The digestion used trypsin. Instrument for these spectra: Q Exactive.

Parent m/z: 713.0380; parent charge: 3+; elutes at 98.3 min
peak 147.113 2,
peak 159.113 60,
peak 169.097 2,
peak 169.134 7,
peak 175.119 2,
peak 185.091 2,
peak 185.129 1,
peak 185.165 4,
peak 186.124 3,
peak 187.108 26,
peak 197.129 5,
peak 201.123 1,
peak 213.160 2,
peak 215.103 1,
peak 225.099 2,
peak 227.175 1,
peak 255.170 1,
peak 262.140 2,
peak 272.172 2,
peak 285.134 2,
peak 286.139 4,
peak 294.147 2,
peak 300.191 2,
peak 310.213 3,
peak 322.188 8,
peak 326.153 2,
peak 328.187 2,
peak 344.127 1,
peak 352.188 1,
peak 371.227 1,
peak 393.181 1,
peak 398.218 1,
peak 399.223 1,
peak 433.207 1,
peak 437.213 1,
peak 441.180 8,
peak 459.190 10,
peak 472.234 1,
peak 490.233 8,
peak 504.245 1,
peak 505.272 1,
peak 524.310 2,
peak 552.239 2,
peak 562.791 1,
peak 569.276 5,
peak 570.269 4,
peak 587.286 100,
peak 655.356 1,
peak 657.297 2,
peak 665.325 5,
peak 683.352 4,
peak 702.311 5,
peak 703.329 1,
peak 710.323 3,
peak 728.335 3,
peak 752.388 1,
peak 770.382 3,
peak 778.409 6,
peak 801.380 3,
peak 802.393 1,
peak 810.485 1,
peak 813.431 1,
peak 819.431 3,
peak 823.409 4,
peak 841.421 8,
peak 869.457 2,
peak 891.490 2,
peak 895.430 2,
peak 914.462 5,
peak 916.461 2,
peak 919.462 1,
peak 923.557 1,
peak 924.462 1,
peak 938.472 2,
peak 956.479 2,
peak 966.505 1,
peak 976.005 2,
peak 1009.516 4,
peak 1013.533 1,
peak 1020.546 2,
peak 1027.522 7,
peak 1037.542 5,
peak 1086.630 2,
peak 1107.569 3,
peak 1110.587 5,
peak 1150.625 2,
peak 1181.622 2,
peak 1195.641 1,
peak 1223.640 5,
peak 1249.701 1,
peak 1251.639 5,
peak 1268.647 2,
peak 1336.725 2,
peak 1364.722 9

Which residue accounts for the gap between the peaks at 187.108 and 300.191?
Between the peaks lies a gap of 113.083, matching leucine or isoleucine (L/I), for which the residue mass is 113.084.

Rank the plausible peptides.
SVLGDIFHSAPVLVDPPMDK - 99%

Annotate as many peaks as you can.
y(5) = 587.286; a(2) = 159.113; b(2) = 187.108; y(4) = 490.233; int(DPPM) = 441.180; b(10) = 1027.522; int(PV-CO) = 169.134; int(PV) = 197.129; y(5)-H2O = 569.276; b(12) = 1223.640; y(12)-NH3 = 1251.639; y(6) = 702.311; y(8) = 914.462; y(10) = 1110.587; int(LGD) = 286.139; int(VL-CO) = 185.165; b(10)-H2O = 1009.516; y(7) = 801.380; int(PVL) = 310.213; int(PVLVD) = 524.310; int(VL) = 213.160; y(2) = 262.140; b(3) = 300.191; b(9) = 956.479; y(18)^2 = 976.005; y(5)^2 = 294.147; y(12) = 1268.647; int(FH) = 285.134; y(11) = 1181.622; b(8) = 869.457; int(LVD) = 328.187; y(1) = 147.113; b(2)-H2O = 169.097; b(13) = 1336.725; int(HS) = 225.099; int(PPM) = 326.153; y(17)^2 = 919.462; int(PMD) = 344.127; a(12) = 1195.641; int(VD) = 215.103; int(GDIF) = 433.207; y(3) = 393.181; int(LGDI) = 399.223; y(9) = 1013.533; int(IFH) = 398.218; b(11)^2 = 562.791

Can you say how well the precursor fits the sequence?
Calculated m/z 713.0381 implies an error of -0.2 ppm.